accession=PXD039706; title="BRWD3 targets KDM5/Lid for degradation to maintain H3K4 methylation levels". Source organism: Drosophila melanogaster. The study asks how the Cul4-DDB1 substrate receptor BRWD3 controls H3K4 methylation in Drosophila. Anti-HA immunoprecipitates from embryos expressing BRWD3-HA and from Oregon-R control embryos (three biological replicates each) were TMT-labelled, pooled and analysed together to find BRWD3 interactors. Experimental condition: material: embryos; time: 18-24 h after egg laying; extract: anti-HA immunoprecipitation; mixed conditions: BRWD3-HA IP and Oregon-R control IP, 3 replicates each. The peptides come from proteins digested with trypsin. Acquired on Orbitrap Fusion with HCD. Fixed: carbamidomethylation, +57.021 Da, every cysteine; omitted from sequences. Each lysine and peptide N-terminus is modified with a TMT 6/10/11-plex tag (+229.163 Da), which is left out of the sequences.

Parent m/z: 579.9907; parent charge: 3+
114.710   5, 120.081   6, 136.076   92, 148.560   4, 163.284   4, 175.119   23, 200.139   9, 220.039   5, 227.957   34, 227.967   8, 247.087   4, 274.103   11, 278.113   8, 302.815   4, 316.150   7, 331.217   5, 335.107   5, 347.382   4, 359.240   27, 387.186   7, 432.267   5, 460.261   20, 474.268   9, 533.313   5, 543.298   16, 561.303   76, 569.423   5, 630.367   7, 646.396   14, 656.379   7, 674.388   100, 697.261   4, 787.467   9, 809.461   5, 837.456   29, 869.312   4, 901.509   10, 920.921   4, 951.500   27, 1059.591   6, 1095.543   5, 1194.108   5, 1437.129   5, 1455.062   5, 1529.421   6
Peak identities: y1 = 175.119 | y3 = 359.240 | y4 = 474.268 | y7 = 787.467 | y8 = 901.509 | b1 = 331.217 | b2 = 460.261 | b3 = 561.303 | b4 = 674.388 | b5 = 837.456 | b6 = 951.500 | b3-H2O = 543.298 | b4-H2O = 656.379 | a2 = 432.267 | a3 = 533.313 | a4 = 646.396 | a5 = 809.461 | internal SDA = 274.103 | internal YN = 278.113 | internal LSD = 316.150 | internal LSDA = 387.186 | immonium Y = 136.076
Leading candidate: TETLYNILSDAIR (98%)
Theoretical neutral mass: 1736.9512 Da; Error: -0.5 ppm; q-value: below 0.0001; Source protein: Protein aubergine (aub, O76922); Position in protein: 279-291; Residues the ladder does not order: I7-S9, A11-I12